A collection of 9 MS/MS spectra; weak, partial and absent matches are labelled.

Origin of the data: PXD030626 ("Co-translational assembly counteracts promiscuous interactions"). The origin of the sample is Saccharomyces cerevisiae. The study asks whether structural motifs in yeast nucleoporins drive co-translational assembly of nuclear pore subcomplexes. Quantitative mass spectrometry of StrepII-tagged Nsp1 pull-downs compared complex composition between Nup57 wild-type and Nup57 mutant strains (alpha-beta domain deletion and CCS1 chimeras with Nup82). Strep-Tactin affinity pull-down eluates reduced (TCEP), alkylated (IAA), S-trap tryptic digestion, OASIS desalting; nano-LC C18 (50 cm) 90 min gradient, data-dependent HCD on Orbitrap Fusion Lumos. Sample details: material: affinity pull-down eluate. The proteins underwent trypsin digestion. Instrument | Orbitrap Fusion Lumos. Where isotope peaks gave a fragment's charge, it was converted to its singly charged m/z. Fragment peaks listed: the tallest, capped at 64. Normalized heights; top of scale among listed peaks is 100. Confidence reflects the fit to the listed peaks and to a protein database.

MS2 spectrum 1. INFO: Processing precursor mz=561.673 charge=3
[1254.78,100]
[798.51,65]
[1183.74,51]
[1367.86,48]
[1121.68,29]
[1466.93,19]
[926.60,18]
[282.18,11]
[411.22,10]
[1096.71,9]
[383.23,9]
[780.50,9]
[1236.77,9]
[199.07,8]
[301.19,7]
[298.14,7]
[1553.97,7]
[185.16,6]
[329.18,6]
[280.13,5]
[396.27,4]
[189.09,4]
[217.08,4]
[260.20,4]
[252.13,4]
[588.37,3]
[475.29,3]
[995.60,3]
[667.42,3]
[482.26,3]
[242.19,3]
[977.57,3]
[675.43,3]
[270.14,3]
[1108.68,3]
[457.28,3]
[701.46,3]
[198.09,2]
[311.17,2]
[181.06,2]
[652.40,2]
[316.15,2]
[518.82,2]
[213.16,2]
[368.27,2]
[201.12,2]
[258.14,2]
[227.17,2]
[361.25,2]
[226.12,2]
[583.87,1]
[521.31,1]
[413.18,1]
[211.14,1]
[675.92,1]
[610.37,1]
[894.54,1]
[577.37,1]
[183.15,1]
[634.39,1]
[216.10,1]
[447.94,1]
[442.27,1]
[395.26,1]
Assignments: 183.15: internal PL-CO; 185.16: internal VI-CO; 189.09: a2; 198.09: internal NT-H2O; 199.07: b2-H2O; 211.14: internal PL; 213.16: internal VI; 216.10: internal NT; 217.08: b2; 227.17: internal LL; 242.19: y2-H2O; 258.14: internal SGL; 260.20: y2; 298.14: b3-H2O; 311.17: internal LNT-H2O; 316.15: b3; 329.18: internal LNT; 361.25: y3; 411.22: b4-H2O; 442.27: internal LLNT; 457.28: y4-H2O; 475.29: y4; 482.26: b5-H2O; 588.37: y5; 652.40: internal PLLNTL; 675.43: y13-H2O^2; 675.92: y13-NH3^2; 701.46: y6; 780.50: y7-H2O; 798.51: y7; 926.60: y8; 1096.71: y10; 1183.74: y11; 1236.77: y12-H2O; 1254.78: y12; 1367.86: y13; 1466.93: y14; 1553.97: y15
Peptide: ESVIASGLKPLLNTLK (almost certain, 99%)
Chemical formula: C76H135N19O23

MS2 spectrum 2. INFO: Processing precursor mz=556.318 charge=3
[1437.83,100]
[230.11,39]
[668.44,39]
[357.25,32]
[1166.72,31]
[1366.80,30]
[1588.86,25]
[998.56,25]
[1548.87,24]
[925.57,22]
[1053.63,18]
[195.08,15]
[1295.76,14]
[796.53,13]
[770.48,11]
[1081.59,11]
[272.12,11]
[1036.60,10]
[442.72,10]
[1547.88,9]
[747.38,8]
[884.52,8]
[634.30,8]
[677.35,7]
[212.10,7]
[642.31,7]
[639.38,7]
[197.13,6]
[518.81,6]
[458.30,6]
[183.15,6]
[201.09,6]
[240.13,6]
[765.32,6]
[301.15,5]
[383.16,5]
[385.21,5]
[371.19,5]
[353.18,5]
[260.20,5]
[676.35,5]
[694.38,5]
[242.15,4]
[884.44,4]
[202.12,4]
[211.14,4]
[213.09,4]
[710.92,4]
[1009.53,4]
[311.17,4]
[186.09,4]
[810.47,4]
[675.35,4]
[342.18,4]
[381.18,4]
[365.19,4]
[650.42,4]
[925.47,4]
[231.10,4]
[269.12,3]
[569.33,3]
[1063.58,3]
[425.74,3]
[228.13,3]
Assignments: 183.15: internal PL-CO; 201.09: internal AE; 202.12: a2; 211.14: internal PL; 212.10: b2-H2O; 213.09: b2-NH3; 230.11: b2; 242.15: internal LQ; 260.20: y2; 272.12: internal AAE; 301.15: b3; 353.18: internal ELQ-H2O; 357.25: y3; 371.19: internal ELQ; 385.21: internal AAEL; 458.30: y4; 518.81: y9-NH3^2; 639.38: y11-H2O^2; 650.42: y6-H2O; 668.44: y6; 796.53: y7; 925.57: y8; 1036.60: y9-NH3; 1053.63: y9; 1166.72: y10; 1295.76: y11; 1366.80: y12; 1437.83: y13; 1547.88: y14-H2O; 1548.87: y14-NH3
Peptide: TQAAELQEKPLTPLK (almost certain, 99%)
Chemical formula: C74H127N19O24

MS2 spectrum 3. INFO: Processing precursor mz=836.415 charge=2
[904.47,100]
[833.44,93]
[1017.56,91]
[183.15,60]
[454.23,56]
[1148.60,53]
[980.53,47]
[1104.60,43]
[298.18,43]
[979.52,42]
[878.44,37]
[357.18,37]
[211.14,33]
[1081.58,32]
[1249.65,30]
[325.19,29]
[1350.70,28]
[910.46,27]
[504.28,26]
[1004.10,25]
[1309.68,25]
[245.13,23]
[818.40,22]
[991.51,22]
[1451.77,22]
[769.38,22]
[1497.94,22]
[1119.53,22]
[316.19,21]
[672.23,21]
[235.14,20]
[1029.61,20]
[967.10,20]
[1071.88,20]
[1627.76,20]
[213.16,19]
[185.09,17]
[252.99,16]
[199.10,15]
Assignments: 504.28: y4; 833.44: y7; 904.47: y8; 1017.56: y9; 1148.60: y10; 1249.65: y11; 1350.70: y12
Peptide: SSFTTMLATIDESLR (almost certain, 99%)
Chemical formula: C71H118N18O26S

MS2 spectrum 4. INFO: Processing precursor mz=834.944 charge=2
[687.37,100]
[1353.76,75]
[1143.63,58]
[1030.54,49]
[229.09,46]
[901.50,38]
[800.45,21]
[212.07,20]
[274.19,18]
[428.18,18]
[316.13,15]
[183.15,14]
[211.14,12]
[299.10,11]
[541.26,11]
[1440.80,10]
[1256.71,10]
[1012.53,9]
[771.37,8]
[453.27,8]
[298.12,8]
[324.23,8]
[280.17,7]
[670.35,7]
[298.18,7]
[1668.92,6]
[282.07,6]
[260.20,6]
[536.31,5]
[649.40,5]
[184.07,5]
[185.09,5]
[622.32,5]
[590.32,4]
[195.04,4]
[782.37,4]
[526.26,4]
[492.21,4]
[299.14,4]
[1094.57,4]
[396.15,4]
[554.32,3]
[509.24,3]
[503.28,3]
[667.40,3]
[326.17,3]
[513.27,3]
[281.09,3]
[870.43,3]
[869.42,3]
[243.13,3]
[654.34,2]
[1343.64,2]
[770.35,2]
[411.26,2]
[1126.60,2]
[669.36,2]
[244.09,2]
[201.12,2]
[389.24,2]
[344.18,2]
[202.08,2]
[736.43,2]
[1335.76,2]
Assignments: 183.15: internal PI-CO; 184.07: internal NS-H2O; 185.09: internal SP; 202.08: internal NS; 211.14: internal PI; 212.07: b2-NH3; 229.09: b2; 243.13: internal LE; 244.09: internal NE; 260.20: y2; 280.17: internal SPI-H2O; 298.12: b3-H2O; 298.18: internal SPI; 299.10: b3-NH3; 299.14: internal NSP; 316.13: b3; 324.23: internal PIL; 326.17: internal LET-H2O; 344.18: internal LET; 389.24: y3; 396.15: b4-NH3; 411.26: internal SPIL; 428.18: internal PSNE; 453.27: internal PILE; 503.28: y4; 509.24: b5-NH3; 526.26: b5; 541.26: internal PSNEI; 554.32: internal PILET; 590.32: y5; 622.32: b6-NH3; 667.40: internal PILETL; 669.36: y6-H2O; 670.35: y6-NH3; 687.37: y6; 800.45: y7; 901.50: y8; 1012.53: y9-H2O; 1030.54: y9; 1126.60: y10-NH3; 1143.63: y10; 1256.71: y11; 1335.76: y12-H2O; 1353.76: y12; 1440.80: y13
Peptide: NNSPILETLPSNEIK (almost certain, 99%)
Chemical formula: C72H121N19O26

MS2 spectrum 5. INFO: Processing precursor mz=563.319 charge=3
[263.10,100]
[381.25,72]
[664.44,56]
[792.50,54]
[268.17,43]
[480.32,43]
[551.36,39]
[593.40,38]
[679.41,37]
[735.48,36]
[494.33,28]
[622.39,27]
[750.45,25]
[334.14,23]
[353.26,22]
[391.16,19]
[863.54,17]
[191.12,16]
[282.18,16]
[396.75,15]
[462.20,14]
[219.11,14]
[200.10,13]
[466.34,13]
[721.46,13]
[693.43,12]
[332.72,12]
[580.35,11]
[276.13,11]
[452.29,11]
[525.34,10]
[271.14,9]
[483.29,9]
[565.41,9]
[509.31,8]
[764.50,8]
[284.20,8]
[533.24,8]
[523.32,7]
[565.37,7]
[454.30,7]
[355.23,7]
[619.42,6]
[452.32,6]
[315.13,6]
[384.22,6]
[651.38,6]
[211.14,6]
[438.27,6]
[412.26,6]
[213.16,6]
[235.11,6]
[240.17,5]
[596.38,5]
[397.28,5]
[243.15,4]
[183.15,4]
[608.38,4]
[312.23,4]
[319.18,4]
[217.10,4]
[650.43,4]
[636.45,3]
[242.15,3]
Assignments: 213.16: b2; 284.20: b3; 355.23: b4; 483.29: b5; 596.38: b6
Peptide: LVAAQLLMEKNKDSK (highly likely, 90%)
Chemical formula: C73H130N20O23S

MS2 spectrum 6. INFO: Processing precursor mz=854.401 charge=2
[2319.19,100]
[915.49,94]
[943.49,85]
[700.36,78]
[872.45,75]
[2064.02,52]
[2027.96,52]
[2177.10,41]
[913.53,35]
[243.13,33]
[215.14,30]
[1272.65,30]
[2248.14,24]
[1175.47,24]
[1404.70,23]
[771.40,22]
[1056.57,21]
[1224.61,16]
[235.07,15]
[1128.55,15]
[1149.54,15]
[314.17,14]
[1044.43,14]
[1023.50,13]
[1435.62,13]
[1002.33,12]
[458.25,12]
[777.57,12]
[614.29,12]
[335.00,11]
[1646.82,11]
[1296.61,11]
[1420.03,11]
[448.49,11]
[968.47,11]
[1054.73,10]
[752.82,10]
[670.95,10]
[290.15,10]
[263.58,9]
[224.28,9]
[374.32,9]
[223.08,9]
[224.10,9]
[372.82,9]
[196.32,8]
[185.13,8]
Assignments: none
Peptide: none found

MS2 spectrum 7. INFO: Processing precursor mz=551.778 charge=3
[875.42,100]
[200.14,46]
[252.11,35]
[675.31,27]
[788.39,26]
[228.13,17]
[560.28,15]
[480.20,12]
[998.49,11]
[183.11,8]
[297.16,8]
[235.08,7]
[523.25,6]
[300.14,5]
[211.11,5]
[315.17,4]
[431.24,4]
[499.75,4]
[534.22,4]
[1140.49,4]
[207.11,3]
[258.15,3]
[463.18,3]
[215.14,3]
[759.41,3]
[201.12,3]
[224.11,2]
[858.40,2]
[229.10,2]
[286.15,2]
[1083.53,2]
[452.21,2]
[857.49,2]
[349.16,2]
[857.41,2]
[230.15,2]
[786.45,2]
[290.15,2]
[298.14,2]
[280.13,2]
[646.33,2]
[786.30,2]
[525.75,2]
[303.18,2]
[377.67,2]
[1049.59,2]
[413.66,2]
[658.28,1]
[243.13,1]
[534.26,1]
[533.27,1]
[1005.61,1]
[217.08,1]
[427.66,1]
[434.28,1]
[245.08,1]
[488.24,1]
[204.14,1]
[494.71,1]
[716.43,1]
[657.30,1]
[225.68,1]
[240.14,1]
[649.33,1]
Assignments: none
Peptide: no confident match

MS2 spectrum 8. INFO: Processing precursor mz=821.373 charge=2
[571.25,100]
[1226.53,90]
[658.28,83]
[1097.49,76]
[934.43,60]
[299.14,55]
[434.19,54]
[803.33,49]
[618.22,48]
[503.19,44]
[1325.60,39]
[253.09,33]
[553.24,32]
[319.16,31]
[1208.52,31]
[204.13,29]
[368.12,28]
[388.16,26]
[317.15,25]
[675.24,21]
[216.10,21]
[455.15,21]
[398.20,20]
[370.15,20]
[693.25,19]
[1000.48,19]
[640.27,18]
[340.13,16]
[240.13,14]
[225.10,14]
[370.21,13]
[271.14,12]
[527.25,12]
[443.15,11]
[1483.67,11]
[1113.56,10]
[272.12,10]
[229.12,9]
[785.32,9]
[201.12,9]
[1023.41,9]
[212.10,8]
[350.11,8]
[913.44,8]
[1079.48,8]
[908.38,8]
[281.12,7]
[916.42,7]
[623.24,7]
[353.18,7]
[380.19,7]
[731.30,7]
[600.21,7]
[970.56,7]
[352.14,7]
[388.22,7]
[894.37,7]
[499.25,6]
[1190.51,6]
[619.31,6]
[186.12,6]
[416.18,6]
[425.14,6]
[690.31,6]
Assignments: none
Peptide: no peptide assigned

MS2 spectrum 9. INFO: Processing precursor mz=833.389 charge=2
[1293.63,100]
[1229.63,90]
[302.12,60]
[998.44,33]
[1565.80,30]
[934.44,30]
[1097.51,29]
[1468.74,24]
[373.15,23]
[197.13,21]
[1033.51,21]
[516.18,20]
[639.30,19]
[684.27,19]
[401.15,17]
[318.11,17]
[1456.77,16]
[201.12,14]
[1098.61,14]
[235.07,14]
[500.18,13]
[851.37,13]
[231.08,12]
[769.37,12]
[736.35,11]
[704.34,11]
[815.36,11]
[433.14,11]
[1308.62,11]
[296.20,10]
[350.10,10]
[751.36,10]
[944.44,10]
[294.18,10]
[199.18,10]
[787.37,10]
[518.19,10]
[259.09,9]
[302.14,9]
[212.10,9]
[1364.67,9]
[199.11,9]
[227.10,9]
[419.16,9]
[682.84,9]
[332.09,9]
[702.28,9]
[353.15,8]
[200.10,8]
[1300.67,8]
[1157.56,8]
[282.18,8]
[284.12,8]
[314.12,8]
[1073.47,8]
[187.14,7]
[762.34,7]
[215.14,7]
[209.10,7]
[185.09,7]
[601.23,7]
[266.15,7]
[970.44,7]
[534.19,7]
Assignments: 296.20: internal PVV; 302.12: b2; 373.15: b3; 682.84: y12^2; 704.34: y6; 787.37: y7-CH4SO; 851.37: y7; 934.44: y8-CH4SO; 944.44: b8-H2O; 998.44: y8; 1033.51: y9-CH4SO; 1097.51: y9; 1229.63: y11-CH4SO; 1293.63: y11; 1300.67: y12-CH4SO; 1364.67: y12
Peptide: [+42.0106]-MQAPVVFM[+15.9949]NASQER (highly likely, 90%)
Chemical formula: C70H112N20O23S2